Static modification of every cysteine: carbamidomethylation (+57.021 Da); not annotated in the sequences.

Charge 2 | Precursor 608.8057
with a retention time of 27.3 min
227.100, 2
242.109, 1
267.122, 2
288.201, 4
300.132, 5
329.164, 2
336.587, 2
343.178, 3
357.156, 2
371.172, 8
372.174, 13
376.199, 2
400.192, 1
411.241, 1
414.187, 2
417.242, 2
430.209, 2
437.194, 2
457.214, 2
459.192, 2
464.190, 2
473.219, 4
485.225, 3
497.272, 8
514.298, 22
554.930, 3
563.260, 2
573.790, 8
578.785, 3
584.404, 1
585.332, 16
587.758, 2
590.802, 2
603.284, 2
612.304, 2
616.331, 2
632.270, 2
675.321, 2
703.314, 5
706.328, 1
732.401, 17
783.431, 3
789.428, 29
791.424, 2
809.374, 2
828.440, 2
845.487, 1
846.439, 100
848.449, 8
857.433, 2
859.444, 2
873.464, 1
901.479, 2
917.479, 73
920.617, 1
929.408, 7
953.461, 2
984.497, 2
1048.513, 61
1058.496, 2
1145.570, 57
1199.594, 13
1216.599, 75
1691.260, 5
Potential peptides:
- APMAGGFAPELR 99%
Modified residues: none
Chemical formula: C54H85N15O15S
Monoisotopic mass: 1215.6070 Da
Intensity explained: 81%
Cleavages seen: 10 of 11
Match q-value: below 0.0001
From protein: HCP-like protein (PDIGIT_LOCUS11975, A0A9W4XNV8)
Protein's organism: Periconia digitata
Measured neutral mass: 1215.597 Da
Ion assignments: 288.201 -> y2, 417.242 -> y3, 514.298 -> y4, 585.332 -> y5, 732.401 -> y6, 789.428 -> y7, 846.439 -> y8, 917.479 -> y9, 1048.513 -> y10, 1145.570 -> y11, 300.132 -> b3, 371.172 -> b4, 632.270 -> b7, 703.314 -> b8, 929.408 -> b10, 497.272 -> y4-NH3, 828.440 -> y8-H2O, 343.178 -> a4, 675.321 -> a8, 1216.599 -> precursor, 227.100 -> internal PE, 357.156 -> internal PMAG

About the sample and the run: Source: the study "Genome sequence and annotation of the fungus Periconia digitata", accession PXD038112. The biological material was derived from Periconia digitata. Sample details: strain: Y3 (CNCM I-4278); material: mycelium. Proteolysis was carried out with trypsin. Measurements were performed with timsTOF Pro as the instrument.